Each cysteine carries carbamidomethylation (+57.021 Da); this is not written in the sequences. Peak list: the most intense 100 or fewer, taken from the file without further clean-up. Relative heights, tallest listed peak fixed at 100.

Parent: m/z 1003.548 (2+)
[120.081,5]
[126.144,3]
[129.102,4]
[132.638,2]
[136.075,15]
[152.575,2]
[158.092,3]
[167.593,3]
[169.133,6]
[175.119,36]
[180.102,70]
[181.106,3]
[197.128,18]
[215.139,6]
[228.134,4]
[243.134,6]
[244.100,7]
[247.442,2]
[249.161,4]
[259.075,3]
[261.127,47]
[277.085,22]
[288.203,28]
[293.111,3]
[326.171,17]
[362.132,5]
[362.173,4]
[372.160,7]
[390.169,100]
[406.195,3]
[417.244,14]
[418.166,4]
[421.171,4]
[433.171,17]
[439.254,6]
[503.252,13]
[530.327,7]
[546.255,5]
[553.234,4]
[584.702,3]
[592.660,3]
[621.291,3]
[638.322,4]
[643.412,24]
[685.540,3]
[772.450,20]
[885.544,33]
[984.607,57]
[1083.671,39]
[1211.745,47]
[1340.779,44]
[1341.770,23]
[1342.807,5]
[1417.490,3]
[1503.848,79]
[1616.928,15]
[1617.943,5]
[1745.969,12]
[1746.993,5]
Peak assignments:
- 175.119: y1
- 288.203: y2
- 417.244: y3
- 530.327: y4
- 643.412: y5
- 772.450: y6
- 885.544: y7
- 984.607: y8
- 1083.671: y9
- 1211.745: y10
- 1340.779: y11
- 1503.848: y12
- 1616.928: y13
- 1745.969: y14
- 261.127: b2
- 390.169: b3
- 503.252: b4
- 158.092: y1-17
- 197.128: b2-64
- 326.171: b3-64
- 372.160: b3-18
- 439.254: b4-64
- 362.173: a3
- 215.139: int. EL-28
- 228.134: int. QV
- 243.134: int. EL
- 259.075: int. M[Oxidation]E-18
- 277.085: int. M[Oxidation]E
- 293.111: int. YE
- 406.195: int. ELY
- 421.171: int. YEQ
- 553.234: int. M[Oxidation]ELY
- 136.075: immonium Y
- 1617.943: y13 M+1
Hits:
1. LM[Oxidation]ELYEQVVLELIELR (near certain, 99%)
PTMs: oxidation on M2
Molecular formula: C91H152N20O28S
Intensity explained: 79%
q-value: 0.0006
Taxon: Spodoptera frugiperda
Residues whose order the peaks leave open: L1-M2

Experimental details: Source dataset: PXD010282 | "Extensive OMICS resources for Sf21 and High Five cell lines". Organisms in this study: Spodoptera frugiperda and Trichoplusia ni. Recorded for this sample: strain: Sf21; material: cells; extract: tryptic peptides, high pH reversed-phase prefractionated; method: MaxQuant Andromeda peak list, HCD FTMS. Enzyme: trypsin. The peak lists were processed by MaxQuant, which moves fragments of known charge to their 1+ m/z.